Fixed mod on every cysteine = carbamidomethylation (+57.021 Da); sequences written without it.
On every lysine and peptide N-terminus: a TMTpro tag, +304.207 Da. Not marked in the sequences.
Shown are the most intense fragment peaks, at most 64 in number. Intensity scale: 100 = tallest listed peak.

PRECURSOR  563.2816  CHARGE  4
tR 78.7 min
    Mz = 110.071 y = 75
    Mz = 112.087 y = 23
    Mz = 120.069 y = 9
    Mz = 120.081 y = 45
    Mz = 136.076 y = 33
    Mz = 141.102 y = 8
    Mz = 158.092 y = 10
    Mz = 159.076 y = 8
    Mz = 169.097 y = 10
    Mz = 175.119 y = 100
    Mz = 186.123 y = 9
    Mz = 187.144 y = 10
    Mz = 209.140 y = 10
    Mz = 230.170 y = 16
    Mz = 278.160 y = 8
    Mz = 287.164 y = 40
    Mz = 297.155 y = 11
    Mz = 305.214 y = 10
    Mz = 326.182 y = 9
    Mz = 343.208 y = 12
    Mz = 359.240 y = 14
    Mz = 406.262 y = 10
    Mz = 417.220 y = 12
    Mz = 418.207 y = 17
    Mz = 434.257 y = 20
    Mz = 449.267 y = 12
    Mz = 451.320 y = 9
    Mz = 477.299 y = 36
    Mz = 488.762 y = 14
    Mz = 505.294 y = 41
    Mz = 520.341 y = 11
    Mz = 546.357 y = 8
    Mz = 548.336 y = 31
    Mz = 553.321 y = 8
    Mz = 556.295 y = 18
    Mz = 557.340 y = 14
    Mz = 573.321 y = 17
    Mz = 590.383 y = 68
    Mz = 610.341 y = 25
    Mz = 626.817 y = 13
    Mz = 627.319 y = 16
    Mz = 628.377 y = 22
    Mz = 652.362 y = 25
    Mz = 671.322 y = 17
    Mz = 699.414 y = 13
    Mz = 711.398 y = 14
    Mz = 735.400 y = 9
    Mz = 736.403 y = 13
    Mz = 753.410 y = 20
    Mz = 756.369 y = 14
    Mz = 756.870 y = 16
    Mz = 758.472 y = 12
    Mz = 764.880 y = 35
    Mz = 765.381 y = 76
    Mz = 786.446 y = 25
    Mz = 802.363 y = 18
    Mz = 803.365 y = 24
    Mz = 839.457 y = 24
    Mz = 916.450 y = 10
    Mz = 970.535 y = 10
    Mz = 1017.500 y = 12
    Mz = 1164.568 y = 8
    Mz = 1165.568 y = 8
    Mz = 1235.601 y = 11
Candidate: SGVYQHVTGEMM(+15.99)GGHAIR - uncertain / SGVYQHVTGEM(+15.99)MGGHAIR - uncertain
Positional isomers that this scan does not fully resolve.
Source protein: Cathepsin B (CTSB, P07858)
Taxon: Homo sapiens
Observed mass: 2249.097 Da
Peak assignments (best match):
y1+	175.12
Imm-H	110.07
Imm-Y	136.08
b3+	548.34
y6+	610.34
b5+	839.46
Imm-R-NH3	112.09
b4+	711.40
y3+	359.24
b6++	488.76
b2+	449.27
a3+	520.34
whole tag	305.21
y1-NH3+	158.09
y5+	553.32

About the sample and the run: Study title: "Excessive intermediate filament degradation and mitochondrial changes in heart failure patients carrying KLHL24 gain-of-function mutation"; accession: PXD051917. Species: Homo sapiens. The proteins underwent trypsin digestion. Fragment spectra were generated by HCD and measured on Orbitrap Exploris 480.